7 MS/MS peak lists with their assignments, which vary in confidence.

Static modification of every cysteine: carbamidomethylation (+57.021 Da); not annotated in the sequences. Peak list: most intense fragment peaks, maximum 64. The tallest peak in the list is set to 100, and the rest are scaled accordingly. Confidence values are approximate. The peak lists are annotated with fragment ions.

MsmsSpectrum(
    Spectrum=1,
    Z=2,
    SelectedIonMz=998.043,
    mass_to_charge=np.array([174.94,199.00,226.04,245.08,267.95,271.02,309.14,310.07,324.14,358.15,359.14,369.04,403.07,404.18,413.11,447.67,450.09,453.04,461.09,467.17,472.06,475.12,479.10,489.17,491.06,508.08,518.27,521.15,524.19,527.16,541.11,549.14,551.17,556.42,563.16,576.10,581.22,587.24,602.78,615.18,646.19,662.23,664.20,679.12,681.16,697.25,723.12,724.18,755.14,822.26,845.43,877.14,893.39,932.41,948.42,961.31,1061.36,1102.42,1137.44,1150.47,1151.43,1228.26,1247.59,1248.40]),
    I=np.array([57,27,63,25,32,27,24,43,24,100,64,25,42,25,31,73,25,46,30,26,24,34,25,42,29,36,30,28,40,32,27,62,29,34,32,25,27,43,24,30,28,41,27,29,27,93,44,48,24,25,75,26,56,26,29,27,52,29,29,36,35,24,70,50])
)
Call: no confident match

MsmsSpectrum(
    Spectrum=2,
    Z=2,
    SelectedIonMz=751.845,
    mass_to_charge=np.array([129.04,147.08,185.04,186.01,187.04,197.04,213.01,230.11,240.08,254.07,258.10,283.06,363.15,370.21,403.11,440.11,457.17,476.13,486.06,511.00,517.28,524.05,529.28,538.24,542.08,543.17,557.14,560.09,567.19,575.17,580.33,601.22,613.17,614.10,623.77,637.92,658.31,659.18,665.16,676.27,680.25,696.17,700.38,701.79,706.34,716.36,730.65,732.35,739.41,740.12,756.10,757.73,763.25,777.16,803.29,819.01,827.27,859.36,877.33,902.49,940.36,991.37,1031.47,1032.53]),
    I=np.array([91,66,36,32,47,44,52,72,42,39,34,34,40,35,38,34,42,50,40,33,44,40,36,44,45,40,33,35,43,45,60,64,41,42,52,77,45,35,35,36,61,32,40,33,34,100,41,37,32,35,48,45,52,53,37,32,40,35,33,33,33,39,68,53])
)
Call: unassigned

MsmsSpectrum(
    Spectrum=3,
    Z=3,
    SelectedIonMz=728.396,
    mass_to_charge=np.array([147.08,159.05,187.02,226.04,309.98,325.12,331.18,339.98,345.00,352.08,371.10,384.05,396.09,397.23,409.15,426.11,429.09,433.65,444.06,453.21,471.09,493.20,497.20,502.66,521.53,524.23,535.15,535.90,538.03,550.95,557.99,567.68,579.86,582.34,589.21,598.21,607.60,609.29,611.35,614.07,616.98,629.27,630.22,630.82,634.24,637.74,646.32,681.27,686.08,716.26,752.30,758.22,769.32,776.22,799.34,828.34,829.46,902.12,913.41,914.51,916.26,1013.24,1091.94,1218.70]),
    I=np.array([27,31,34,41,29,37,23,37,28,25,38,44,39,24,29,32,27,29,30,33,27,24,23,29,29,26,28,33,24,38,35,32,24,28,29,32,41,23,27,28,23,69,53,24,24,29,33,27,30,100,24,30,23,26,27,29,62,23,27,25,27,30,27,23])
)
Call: unassigned

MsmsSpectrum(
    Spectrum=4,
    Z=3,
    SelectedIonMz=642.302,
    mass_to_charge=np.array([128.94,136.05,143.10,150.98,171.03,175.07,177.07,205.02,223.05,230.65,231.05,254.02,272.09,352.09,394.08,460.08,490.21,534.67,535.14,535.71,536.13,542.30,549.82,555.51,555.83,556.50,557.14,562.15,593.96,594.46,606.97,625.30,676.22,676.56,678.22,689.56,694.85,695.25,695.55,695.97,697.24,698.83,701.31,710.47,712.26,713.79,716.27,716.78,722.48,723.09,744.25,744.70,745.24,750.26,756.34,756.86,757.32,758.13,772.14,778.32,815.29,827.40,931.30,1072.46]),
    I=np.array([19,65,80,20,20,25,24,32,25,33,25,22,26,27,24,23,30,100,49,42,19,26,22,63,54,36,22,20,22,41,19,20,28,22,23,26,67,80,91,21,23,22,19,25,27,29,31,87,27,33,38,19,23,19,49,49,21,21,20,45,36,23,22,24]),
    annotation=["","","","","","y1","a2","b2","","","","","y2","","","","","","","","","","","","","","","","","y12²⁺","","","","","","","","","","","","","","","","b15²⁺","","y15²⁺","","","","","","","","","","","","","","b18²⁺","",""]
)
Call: FGAGCGMGFGDGRGVGLGPR
Reliability: tentative, 50%
Next best: other (tentative, 50%)

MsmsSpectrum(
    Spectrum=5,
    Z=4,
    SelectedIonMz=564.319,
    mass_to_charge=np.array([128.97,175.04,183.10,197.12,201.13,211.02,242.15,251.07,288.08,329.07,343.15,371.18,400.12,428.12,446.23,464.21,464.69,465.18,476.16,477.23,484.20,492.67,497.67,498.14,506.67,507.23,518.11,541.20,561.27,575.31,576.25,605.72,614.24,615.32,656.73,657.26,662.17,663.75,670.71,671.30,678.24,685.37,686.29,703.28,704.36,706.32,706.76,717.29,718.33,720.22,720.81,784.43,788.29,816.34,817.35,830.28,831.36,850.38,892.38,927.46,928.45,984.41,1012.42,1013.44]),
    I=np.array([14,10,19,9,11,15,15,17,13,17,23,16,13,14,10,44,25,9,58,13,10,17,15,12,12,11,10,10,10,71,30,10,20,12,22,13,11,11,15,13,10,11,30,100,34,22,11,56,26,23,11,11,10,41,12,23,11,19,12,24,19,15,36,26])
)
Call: not identified

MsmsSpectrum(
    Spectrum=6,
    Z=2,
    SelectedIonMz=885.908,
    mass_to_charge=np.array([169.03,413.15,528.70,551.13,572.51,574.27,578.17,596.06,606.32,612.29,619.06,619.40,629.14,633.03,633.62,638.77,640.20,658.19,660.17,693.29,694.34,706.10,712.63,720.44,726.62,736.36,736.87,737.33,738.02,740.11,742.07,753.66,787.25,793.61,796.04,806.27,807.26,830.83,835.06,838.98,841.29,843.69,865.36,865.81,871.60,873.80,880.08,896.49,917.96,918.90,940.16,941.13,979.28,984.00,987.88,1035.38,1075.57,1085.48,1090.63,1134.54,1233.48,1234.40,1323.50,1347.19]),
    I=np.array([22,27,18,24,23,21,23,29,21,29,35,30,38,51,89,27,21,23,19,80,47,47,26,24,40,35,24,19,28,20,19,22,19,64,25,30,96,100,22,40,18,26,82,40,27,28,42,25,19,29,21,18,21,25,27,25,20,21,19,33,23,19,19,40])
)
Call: no reliable match

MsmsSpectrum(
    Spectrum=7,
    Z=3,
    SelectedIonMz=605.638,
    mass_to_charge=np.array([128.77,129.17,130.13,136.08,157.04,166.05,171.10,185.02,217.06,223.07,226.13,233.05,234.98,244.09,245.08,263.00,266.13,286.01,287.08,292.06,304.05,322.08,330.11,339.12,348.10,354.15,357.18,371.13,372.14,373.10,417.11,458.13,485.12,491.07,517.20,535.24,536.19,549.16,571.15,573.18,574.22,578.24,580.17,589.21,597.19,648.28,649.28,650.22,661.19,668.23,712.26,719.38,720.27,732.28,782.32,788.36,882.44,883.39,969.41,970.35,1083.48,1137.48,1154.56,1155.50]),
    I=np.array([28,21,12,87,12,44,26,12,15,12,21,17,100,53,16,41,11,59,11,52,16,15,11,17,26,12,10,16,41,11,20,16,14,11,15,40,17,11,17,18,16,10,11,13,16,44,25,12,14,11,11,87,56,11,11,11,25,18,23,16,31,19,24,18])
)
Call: no reliable match

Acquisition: The sample material stems from Trichodesmium erythraeum IMS101. Conditions of this sample: strain: IMS101. Protein digestion was performed with trypsin. Instrument = Orbitrap Fusion. Expect fragment mass errors of up to 0.5 m/z.